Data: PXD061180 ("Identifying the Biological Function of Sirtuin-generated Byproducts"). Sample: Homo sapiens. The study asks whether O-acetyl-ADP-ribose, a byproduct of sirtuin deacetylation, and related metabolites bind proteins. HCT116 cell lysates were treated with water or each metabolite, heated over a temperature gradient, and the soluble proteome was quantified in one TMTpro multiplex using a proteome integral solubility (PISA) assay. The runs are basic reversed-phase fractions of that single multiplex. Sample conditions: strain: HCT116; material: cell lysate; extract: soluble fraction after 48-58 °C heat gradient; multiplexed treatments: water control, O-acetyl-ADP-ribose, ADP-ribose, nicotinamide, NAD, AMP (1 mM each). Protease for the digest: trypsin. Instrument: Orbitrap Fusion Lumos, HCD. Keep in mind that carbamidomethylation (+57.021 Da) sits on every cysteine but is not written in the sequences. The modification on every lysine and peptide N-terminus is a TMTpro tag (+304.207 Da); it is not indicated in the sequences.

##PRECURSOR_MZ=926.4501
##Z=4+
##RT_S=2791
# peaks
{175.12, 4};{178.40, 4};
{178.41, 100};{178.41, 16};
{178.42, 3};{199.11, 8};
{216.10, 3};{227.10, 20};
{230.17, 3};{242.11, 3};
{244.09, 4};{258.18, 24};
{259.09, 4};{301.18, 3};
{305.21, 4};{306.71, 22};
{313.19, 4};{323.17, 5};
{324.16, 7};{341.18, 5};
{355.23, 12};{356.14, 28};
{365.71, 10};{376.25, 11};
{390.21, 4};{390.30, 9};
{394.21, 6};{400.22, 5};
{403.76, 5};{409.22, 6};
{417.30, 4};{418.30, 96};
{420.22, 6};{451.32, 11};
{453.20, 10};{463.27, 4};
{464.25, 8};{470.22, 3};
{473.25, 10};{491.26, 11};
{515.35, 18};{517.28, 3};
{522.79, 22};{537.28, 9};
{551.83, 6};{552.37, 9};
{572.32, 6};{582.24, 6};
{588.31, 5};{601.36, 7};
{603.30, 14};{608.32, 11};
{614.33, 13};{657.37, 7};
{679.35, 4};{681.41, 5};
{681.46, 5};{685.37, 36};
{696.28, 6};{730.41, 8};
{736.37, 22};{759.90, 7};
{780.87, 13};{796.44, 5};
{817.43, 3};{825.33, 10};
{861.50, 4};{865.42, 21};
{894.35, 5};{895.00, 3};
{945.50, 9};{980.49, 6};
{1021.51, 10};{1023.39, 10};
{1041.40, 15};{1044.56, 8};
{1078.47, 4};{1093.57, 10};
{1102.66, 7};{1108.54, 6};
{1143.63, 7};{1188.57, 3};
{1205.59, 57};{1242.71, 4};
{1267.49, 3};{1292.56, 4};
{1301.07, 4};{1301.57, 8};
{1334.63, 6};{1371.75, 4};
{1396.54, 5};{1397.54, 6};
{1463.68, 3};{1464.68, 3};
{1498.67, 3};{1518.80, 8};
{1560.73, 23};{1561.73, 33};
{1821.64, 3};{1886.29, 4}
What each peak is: 418.30 [b1], 1205.59 [y12], 1561.73 [y15 iso1], 356.14 [int. PEE], 1560.73 [y15], 736.37 [y7], 865.42 [y8], 515.35 [b2], 603.30 [y12²⁺], 780.87 [y15²⁺], 614.33 [int. PPPPPQ], 608.32 [y5], 491.26 [int. PPPQA], 1021.51 [y10], 453.20 [int. PPEE], 390.30 [a1], 537.28 [y4], 1301.57 [y24²⁺ iso1], 1102.66 [b8], 324.16 [int. PPE], 420.22 [int. PPPQ], 582.24 [int. PPEEE], 1108.54 [y11], 394.21 [int. PPQA], 1334.63 [y13], 696.28 [int. PPEEEN], 341.18 [int. PSGV], 323.17 [int. PPQ], 588.31 [int. PPPPQA], 390.21 [y3], 1301.07 [y24²⁺], 305.21 [cleaved tag], 679.35 [y6], 175.12 [y1], 1292.56 [y24-NH3²⁺], 1464.68 [y14 iso1], 470.22 [int. PSGVE], 242.11 [int. PSG], 1463.68 [y14], 1188.57 [y12-NH3], 517.28 [int. PPPPQ]
Ranked matches:
1) LPPPPPQAPPEEENESEPEEPSGVEGAAFQSR: 99%
Formula: C155[13C]7H245N39[15N]2O58
Explained intensity: 48%
Observed mass: 3701.771 Da
Order not shown by the fragments: P3-A8, P9-E17, G23-V24, Q30-S31